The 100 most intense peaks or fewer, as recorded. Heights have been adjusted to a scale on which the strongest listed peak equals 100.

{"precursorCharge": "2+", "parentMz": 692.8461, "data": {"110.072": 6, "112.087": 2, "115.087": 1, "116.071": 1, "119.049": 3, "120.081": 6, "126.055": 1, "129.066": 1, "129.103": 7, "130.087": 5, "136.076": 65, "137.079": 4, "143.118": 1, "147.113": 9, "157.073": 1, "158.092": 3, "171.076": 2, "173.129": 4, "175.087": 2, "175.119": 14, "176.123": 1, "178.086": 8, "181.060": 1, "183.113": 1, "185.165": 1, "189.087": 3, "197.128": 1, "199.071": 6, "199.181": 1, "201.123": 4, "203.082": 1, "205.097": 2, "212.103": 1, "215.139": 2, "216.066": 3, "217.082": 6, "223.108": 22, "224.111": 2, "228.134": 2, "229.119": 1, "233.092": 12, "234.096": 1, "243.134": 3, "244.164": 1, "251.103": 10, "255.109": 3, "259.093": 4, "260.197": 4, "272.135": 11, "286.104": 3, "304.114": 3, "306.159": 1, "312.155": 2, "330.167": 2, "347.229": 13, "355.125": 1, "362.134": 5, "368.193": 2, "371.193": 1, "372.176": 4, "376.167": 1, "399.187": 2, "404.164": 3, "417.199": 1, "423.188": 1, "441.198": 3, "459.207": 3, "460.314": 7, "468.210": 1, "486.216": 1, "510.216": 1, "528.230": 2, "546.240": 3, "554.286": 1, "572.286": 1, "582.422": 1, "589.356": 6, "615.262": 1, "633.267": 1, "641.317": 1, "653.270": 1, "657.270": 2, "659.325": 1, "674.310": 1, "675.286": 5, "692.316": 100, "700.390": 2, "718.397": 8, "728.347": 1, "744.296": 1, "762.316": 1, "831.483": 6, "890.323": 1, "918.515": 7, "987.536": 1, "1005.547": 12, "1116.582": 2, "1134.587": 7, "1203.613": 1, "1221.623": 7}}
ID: YSESSLEEISLK
Probability correct: 99%
Modified residues: none | Formula: C60H97N13O24 | Theoretical neutral mass: 1383.6769 Da | Error: +0.5 ppm | Cleavages seen: 11 of 11 | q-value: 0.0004 | Observed mass: 1383.678 Da | Residues whose order the peaks leave open: none
What each peak is: immonium Y at 136.076, a2 at 223.108, y3 at 347.229, b2-H2O at 233.092, y9 at 1005.547, b2 at 251.103, y1 at 147.113, y6 at 718.397, y4 at 460.314, y8 at 918.515, y11 at 1221.623, y1-H2O at 129.103, y10 at 1134.587, y5 at 589.356, internal SE-H2O at 199.071, y7 at 831.483, internal SE at 217.082, b3-H2O at 362.134, y1-NH3 at 130.087, immonium Y iso1 at 137.079, y2 at 260.197, internal SL at 201.123, internal SL-CO at 173.129, internal LEE at 372.176, internal EE at 259.093, internal SE-CO at 189.087, internal SLEE at 459.207, internal SES at 304.114, internal LE at 243.134, internal SES-H2O at 286.104, internal SLE at 330.167, internal SLE-H2O at 312.155, a2 iso1 at 224.111, y10-H2O at 1116.582, y6-H2O at 700.390, internal LE-CO at 215.139, internal ESSL at 417.199, b2-H2O iso1 at 234.096, y9-H2O at 987.536, y11-H2O at 1203.613, internal SL-H2O at 183.113

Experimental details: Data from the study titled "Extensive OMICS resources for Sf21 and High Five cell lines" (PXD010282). The study's record names Spodoptera frugiperda and Trichoplusia ni. The sample: strain: Sf21; material: cells; extract: tryptic peptides, high pH reversed-phase prefractionated; method: MaxQuant Andromeda peak list, HCD FTMS. The enzyme used for digestion was trypsin. Note that fragments of known charge are reported as if singly charged.